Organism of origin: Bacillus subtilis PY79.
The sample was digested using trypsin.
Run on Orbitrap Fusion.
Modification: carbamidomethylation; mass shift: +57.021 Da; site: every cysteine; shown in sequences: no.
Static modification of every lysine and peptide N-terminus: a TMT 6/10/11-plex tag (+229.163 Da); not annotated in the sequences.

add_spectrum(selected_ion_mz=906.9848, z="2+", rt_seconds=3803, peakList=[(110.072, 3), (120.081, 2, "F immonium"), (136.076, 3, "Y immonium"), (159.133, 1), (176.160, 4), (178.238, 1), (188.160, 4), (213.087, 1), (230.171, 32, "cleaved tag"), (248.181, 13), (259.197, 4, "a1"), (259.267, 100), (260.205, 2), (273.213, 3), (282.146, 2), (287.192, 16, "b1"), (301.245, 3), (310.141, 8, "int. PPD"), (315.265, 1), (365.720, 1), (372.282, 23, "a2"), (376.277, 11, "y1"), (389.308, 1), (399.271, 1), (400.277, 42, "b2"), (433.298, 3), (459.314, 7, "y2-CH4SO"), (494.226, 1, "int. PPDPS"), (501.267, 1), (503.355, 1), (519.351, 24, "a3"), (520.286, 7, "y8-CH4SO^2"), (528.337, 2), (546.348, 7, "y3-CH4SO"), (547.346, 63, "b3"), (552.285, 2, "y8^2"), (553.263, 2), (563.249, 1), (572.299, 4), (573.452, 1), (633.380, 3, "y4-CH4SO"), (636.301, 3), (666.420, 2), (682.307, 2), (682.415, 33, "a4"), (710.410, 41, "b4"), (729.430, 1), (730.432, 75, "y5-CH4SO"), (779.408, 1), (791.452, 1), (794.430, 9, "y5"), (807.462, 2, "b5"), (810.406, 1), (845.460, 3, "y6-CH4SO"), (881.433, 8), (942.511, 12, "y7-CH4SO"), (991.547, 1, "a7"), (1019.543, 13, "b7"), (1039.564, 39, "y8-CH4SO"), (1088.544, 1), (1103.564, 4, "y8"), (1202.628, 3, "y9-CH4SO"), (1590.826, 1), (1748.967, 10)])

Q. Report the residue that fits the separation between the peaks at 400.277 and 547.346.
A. Here the gap is 147.069, a match for phenylalanine (F) with its residue mass of 147.068.

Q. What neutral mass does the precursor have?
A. It is 1811.955 Da, since (m/z − 1.00728) × 2 gives that value.

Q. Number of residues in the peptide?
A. It contains 12 residues.

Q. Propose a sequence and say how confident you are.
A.
1. GLFYPPDPSSM(ox)K (almost certain, 99%)

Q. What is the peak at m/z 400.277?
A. m/z 400.277 is labelled b2, which refers to the first 2 residues (GL), charge 1+.

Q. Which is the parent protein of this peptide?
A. Glycolate oxidase subunit GlcD (glcD, P94535), residues 126 to 137.

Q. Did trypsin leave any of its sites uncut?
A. None were missed.